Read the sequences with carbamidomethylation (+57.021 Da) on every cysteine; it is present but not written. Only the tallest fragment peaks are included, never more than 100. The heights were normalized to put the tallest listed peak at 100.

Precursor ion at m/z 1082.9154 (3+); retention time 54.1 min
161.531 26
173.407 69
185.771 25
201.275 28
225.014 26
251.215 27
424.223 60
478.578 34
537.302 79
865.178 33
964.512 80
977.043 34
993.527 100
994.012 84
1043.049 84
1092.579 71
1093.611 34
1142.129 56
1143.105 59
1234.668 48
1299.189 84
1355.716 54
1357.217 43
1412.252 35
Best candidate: [-17.0265]-QLQALLENAVVVSDENSSADSVRPGLIVALR (confidence 0.90)
Calculated monoisotopic mass: 3245.7256 Da
Precursor error: -0.4 ppm
Explained intensity: 59%
Backbone bonds with an ion: 8 of 30
Organism: Ferrimicrobium acidiphilum
Order not fixed by the main ion series: Q1-A4, N8-A9, S13-R31
What each peak is: y_19++ = 993.527, y_20++ = 1043.049, y_25++ = 1299.189, b_9 = 964.512, b_5 = 537.302, y_21++ = 1092.579, b_4 = 424.223, y_22++ = 1142.129, y_26++ = 1355.716, y_24++ = 1234.668, y_27++ = 1412.252

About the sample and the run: The sample was sourced from Ferrimicrobium acidiphilum DSM 19497. The sample: strain: DSM 19497; material: cells. Protein cleavage by trypsin. Instrument: Orbitrap Fusion (fragmentation by HCD).